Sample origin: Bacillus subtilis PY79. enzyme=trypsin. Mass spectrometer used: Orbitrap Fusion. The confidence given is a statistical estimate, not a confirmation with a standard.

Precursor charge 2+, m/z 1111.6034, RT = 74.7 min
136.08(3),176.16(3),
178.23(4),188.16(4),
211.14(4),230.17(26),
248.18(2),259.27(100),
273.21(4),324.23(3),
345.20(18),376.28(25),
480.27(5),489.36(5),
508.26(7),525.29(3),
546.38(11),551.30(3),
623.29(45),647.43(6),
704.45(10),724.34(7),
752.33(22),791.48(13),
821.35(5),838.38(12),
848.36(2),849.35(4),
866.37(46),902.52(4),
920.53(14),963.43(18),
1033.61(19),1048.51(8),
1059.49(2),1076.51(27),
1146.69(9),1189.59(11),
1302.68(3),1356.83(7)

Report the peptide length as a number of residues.
The peptide is 16 residues long.

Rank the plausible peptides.
(tmt)-DYDENPLIIESGTGIK(tmt) [confident, 99%]

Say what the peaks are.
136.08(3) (imm(Y)),176.16(3) (?),
178.23(4) (?),188.16(4) (?),
211.14(4) (internal PL),230.17(26) (cleaved tag),
248.18(2) (?),259.27(100) (?),
273.21(4) (?),324.23(3) (internal PLI),
345.20(18) (b1),376.28(25) (y1),
480.27(5) (a2),489.36(5) (y2),
508.26(7) (b2),525.29(3) (?),
546.38(11) (y3),551.30(3) (?),
623.29(45) (b3),647.43(6) (y4),
704.45(10) (y5),724.34(7) (a4),
752.33(22) (b4),791.48(13) (y6),
821.35(5) (?),838.38(12) (a5),
848.36(2) (b5-18),849.35(4) (b5-17),
866.37(46) (b5),902.52(4) (y7-18),
920.53(14) (y7),963.43(18) (b6),
1033.61(19) (y8),1048.51(8) (a7),
1059.49(2) (b7-17),1076.51(27) (b7),
1146.69(9) (y9),1189.59(11) (b8),
1302.68(3) (b9),1356.83(7) (y11)